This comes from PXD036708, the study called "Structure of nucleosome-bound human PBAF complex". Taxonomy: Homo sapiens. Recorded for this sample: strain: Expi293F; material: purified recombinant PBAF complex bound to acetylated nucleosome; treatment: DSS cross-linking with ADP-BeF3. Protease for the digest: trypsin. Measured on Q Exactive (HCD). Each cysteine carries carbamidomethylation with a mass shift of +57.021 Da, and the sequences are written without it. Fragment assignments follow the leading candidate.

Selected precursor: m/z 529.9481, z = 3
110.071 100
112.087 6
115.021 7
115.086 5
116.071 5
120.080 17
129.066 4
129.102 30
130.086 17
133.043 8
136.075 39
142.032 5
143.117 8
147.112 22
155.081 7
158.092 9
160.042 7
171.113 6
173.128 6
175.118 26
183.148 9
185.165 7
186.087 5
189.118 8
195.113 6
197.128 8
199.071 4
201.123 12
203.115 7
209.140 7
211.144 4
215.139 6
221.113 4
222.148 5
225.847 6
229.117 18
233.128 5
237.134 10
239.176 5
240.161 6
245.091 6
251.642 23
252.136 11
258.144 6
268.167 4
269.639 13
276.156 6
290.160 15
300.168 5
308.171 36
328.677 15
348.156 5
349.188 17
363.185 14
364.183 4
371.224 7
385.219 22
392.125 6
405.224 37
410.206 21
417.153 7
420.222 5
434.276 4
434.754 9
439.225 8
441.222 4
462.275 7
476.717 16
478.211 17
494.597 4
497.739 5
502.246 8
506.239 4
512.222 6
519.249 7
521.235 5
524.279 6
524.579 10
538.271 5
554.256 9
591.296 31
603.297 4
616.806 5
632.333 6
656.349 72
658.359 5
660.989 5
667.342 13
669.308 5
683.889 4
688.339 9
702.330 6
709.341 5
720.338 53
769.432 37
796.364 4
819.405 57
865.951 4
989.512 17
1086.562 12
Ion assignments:
- 147.112: y1+ +K
- 276.156: y2+ +E
- 363.185: y3+ +S
- 478.211: y4+ +D
- 591.296: y5+ +I
- 720.338: y6+ +E
- 819.405: y7+ +V
- 410.206: y7++
- 989.512: y9+ +GI
- 1086.562: y10+ +P
- 237.134: b2+ +HV
- 308.171: b3+ +A
- 405.224: b4+ +P
- 203.115: b4++
- 251.642: b5++ +P
- 300.168: b6++ +P
- 656.349: b7+ +G
- 328.677: b7++
- 769.432: b8+ +I
- 385.219: b8++
- 434.754: b9++ +V
- 129.102: y1-H2O+
- 130.086: y1-NH3+
- 258.144: y2-H2O+
- 702.330: y6-H2O+
- 290.160: b3-H2O+
- 209.140: a2+
- 524.279: parent-NH3+++
- 143.117: int VA-CO
- 155.081: int PG
- 171.113: int VA
- 195.113: int PP
- 201.123: int VE-CO
- 229.117: int VE
- 349.188: int PPPG
- 110.071: immonium H
Candidates, best first:
- HVAPPPGIVEIDSEK (confidence 0.99)
Theoretical neutral mass: 1586.8304 Da | Matched intensity: 63% | Bonds covered: 13 of 14 | Protein: AT-rich interactive domain-containing protein 2 (ARID2, Q68CP9) | Neutral mass: 1586.822 Da | Residues whose order the peaks leave open: H1-V2